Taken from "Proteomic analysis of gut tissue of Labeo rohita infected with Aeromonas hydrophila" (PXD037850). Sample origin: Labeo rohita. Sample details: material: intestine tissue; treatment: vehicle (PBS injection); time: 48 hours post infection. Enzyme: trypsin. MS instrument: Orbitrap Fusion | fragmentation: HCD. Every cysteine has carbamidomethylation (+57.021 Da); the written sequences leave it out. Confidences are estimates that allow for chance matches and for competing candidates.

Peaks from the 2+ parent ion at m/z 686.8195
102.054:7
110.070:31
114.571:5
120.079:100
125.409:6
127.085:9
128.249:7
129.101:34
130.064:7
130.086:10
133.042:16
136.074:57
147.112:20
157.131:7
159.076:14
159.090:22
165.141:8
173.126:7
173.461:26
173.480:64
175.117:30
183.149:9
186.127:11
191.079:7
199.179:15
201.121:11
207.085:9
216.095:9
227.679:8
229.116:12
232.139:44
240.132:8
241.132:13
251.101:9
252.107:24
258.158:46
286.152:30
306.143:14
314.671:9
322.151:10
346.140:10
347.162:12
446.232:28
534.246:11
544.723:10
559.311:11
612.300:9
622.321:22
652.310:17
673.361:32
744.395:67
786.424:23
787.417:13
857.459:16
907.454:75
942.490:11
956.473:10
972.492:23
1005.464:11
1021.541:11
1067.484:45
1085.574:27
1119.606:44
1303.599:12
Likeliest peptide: TGFCYANIVN[+0.9840]GR - 99%
Mods: deamidation on N10; Bond coverage: 10 of 11; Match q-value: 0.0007; Protein match: Fibrillin-1 (ROHU_027527, A0A498M6Z5); Residues: 415-426; Protein's organism: Labeo rohita
Matched peaks: [(175.117, "y1"), (232.139, "y2"), (347.162, "y3"), (446.232, "y4"), (559.311, "y5"), (673.361, "y6"), (744.395, "y7"), (907.454, "y8"), (1067.484, "y9"), (534.246, "y9²⁺"), (159.076, "b2"), (306.143, "b3"), (120.079, "F immonium"), (133.042, "C(cam) immonium"), (136.074, "Y immonium")]